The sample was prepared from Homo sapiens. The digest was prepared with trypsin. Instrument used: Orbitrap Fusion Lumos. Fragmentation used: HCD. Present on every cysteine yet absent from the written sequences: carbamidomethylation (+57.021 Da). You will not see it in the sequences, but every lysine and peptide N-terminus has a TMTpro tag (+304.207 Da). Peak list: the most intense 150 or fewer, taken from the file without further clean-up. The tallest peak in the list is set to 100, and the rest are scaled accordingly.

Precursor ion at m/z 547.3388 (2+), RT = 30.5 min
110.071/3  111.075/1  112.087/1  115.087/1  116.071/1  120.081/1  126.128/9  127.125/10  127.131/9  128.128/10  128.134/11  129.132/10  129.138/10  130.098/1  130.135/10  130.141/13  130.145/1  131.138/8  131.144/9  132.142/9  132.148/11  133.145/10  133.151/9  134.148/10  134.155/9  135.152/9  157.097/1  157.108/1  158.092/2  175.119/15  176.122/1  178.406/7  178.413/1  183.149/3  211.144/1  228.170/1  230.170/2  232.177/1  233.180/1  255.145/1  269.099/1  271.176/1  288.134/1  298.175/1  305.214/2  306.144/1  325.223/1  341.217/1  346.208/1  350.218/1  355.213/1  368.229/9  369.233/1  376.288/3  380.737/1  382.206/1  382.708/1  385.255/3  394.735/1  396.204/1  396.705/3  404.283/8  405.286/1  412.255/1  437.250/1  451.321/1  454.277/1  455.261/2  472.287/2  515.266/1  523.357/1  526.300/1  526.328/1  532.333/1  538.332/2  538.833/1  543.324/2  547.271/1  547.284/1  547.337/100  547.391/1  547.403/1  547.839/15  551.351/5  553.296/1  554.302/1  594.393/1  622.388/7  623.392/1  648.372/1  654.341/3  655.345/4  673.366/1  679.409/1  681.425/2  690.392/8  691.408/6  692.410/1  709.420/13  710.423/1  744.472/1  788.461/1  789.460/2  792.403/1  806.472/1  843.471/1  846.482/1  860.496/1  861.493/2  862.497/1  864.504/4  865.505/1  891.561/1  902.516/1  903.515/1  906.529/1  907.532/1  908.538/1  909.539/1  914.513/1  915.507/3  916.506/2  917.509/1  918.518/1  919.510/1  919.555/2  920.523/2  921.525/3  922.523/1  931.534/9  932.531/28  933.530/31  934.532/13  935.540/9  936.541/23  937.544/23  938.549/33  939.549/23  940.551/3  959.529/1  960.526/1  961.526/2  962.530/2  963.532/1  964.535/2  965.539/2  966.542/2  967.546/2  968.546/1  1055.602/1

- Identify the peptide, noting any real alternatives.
  1. VFASPLR [confident, 99%]

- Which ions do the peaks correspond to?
  175.12 is y1 | 385.26 is y3 | 472.29 is y4 | 543.32 is y5 | 690.39 is y6 | 404.28 is b1 | 551.35 is b2 | 622.39 is b3 | 709.42 is b4 | 806.47 is b5 | 919.56 is b6 | 157.11 is y1-H2O | 158.09 is y1-NH3 | 271.18 is y2-NH3 | 368.23 is y3-NH3 | 454.28 is y4-H2O | 455.26 is y4-NH3 | 526.30 is y5-NH3 | 673.37 is y6-NH3 | 691.41 is b4-H2O | 788.46 is b5-H2O | 376.29 is a1 | 523.36 is a2 | 594.39 is a3 | 681.43 is a4 | 891.56 is a6 | 538.33 is prec-H2O^2+ | 547.34 is prec^2+ | 288.13 is int FAS-H2O | 298.18 is int SPL | 306.14 is int FAS | 112.09 is imm(R-NH3) | 120.08 is imm(F) | 305.21 is whole tag | 126.13 is reporter | 127.13 is reporter | 127.13 is reporter | 128.13 is reporter | 128.13 is reporter | 129.13 is reporter | 129.14 is reporter | 130.14 is reporter | 130.14 is reporter | 130.15 is reporter | 131.14 is reporter | 131.14 is reporter | 132.14 is reporter | 132.15 is reporter | 133.15 is reporter | 133.15 is reporter | 134.15 is reporter | 134.16 is reporter | 135.15 is reporter | 176.12 is y1 iso1 | 369.23 is y3-NH3 iso1 | 405.29 is b1 iso1 | 538.83 is prec-H2O^2+ iso1 | 547.84 is prec^2+ iso1 | 623.39 is b3 iso1 | 692.41 is b4-H2O iso1 | 710.42 is b4 iso1

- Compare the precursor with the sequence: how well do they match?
  The mass error is +1.3 ppm, as the calculated m/z is 547.3381.

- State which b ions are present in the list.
  b1, b2, b3, b4, b5 and b6.

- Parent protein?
  Zinc finger protein 580 (ZNF580, Q9UK33), residues 100 to 106.